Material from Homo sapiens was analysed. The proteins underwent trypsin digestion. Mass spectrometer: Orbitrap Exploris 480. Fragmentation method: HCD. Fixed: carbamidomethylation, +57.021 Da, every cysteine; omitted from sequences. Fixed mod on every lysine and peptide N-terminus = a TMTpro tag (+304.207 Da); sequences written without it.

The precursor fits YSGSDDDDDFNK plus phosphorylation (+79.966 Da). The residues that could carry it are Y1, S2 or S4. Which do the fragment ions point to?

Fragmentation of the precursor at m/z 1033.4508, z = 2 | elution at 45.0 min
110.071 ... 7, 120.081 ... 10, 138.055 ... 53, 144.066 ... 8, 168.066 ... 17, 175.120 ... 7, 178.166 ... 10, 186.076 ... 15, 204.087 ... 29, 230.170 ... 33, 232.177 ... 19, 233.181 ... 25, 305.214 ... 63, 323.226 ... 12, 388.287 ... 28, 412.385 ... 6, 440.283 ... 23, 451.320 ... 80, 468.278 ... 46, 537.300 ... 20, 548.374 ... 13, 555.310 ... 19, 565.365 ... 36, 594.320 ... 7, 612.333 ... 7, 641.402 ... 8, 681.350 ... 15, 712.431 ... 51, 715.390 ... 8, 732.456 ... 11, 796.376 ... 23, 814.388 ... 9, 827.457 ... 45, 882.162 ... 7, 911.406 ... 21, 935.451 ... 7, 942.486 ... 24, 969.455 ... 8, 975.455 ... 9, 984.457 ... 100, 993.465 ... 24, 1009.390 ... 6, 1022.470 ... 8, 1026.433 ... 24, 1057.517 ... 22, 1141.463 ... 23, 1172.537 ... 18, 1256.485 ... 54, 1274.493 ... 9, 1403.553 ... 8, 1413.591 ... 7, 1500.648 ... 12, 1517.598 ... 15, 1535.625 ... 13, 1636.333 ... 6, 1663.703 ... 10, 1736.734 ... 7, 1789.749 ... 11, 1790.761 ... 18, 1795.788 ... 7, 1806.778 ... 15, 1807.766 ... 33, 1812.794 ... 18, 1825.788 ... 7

S4 carries the modification: YSGS(ph)DDDDDFNK. For b(2) at 555.310 and b(3) at 612.333, S4 gives a match and placement on S2 gives none. ion(s): b(1) at 468.278, b(2) at 555.310 and b(3) at 612.333 | fits: S4 | does not fit: Y1.

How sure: 0.99
Matched peaks:
120.081	imm. F
305.214	cleaved tag
440.283	a(1)
451.320	y(1)
468.278	b(1)
537.300	b(2)-H2O
555.310	b(2)
565.365	y(2)
594.320	b(3)-H2O
612.333	b(3)
681.350	b(4)-H3PO4
712.431	y(3)
796.376	b(5)-H3PO4
827.457	y(4)
911.406	b(6)-H3PO4
942.486	y(5)
984.457	p-H3PO4 2+
1009.390	b(6)
1026.433	b(7)-H3PO4
1057.517	y(6)
1141.463	b(8)-H3PO4
1172.537	y(7)
1256.485	b(9)-H3PO4
1403.553	b(10)-H3PO4
1500.648	y(11)-H3PO4
1517.598	b(11)-H3PO4